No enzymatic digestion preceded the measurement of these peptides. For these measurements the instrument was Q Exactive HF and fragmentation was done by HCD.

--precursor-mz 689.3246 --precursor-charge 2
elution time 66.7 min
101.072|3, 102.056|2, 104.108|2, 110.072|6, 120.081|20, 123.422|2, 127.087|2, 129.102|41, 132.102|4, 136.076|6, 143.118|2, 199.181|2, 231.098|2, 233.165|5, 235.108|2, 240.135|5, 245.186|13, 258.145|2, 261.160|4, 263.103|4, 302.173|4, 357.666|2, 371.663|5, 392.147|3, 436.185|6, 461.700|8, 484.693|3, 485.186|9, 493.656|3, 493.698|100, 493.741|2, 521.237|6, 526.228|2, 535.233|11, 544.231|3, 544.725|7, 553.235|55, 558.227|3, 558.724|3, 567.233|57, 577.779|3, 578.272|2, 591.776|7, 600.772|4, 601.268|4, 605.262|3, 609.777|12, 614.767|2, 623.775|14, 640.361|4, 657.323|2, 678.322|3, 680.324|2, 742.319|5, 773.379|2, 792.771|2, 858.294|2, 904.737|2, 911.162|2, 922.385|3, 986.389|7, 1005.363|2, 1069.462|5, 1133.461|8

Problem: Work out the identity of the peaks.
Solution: {"y(1)": 132.102, "y(2)": 245.186, "y(6)": 773.379, "b(2)": 258.145, "b(5)": 605.262, "b(6)": 742.319, "b(6)++": 371.663, "b(7)++": 436.185, "b(8)": 986.389, "b(8)++": 493.698, "b(9)": 1133.461, "b(9)++": 567.233, "b(10)++": 623.775, "b(2)-H2O": 240.135, "b(6)-CH4SO": 678.322, "b(8)-CH4SO": 922.385, "b(8)-H2O++": 484.693, "b(8)-NH3++": 485.186, "b(9)-CH4SO": 1069.462, "b(9)-H2O++": 558.227, "b(9)-NH3++": 558.724, "b(10)-H2O++": 614.767, "prec-CH4SO++": 657.323, "prec-H2O++": 680.324, "int FL-CO": 233.165, "int DF-CO": 235.108, "int FL": 261.160, "int DF": 263.103, "int EDF": 392.147, "immonium E": 102.056, "immonium H": 110.072, "immonium F": 120.081}

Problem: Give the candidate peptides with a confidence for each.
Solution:
1) KEM[Oxidation]AEHEDFLL (prob. 0.99)

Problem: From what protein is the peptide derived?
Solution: E3 ubiquitin-protein ligase RNF216 (RNF216, Q9NWF9), residues 487 to 497.

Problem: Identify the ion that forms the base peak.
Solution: The ion b(8)++ gives the peak at m/z 493.698; it corresponds to the first 8 residues (KEMAEHED), charge 2+.

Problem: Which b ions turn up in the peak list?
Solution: b2, b5, b6, b7, b8, b9 and b10.

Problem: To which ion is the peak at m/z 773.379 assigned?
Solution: The annotation at m/z 773.379 is y(6), which stands for the last 6 residues (HEDFLL), charge 1+.